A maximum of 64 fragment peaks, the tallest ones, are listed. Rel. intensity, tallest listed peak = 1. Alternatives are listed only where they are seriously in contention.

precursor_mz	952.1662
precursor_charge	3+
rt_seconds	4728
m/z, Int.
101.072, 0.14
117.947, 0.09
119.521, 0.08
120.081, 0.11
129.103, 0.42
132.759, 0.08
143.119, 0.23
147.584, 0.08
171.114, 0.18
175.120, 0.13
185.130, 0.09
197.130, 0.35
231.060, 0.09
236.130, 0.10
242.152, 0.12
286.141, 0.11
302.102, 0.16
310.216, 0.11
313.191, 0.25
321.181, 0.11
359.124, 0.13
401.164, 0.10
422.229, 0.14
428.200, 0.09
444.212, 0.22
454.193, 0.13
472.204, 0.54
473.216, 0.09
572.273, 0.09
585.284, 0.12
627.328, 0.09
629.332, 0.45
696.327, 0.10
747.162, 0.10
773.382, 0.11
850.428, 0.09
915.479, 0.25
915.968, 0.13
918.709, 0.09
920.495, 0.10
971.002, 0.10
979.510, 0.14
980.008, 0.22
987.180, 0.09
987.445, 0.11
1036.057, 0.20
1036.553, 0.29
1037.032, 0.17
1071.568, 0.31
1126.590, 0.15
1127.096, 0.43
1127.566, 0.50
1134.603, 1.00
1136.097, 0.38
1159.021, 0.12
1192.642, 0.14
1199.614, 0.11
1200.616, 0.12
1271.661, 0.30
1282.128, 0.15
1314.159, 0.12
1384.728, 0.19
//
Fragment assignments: 321.181 -> y3 +SSK, 422.229 -> y4 +T, 1134.603 -> y12, 1271.661 -> y13 +H, 1384.728 -> y14 +L, 915.479 -> y18 2+, 979.510 -> y19 2+ +Q, 1036.057 -> y20 2+ +L, 1071.568 -> y21 2+ +A, 171.114 -> b2 +GL, 286.141 -> b3 +D, 401.164 -> b4 +D, 472.204 -> b5 +A, 585.284 -> b6 +I, 129.103 -> y1-H2O, 627.328 -> y13-H2O 2+, 971.002 -> y19-NH3 2+, 1126.590 -> y22-H2O 2+, 1127.096 -> y22-NH3 2+, 454.193 -> b5-H2O, 696.327 -> b7-NH3, 143.119 -> a2, 444.212 -> a5, 185.130 -> int AI, 231.060 -> int DD, 242.152 -> int IQ, 313.191 -> int AIQ, 101.072 -> imm(Q), 980.008 -> y19 2+ iso1, 1036.553 -> y20 2+ iso1
Leading candidate: GLDDAIQALQMQSVLHPSSLGSLATSSK
Reliability: 0.99
Mods: none
Formula: C121H204N34O43S
Precursor error: +7.9 ppm
Bond coverage: 14 of 27
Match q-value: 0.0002
Species: Saccharomyces cerevisiae
Neutral mass: 2853.477 Da
Order not shown by the fragments: G1-L2, M11-V14, P17-A24, S26-K28

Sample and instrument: Sample: Saccharomyces cerevisiae. Experimental condition: material: mitochondria; genotype: wild type; method: Orbitrap Exploris 480, DDA positive mode. For digestion, trypsin was used. Note that fragmentation was by HCD.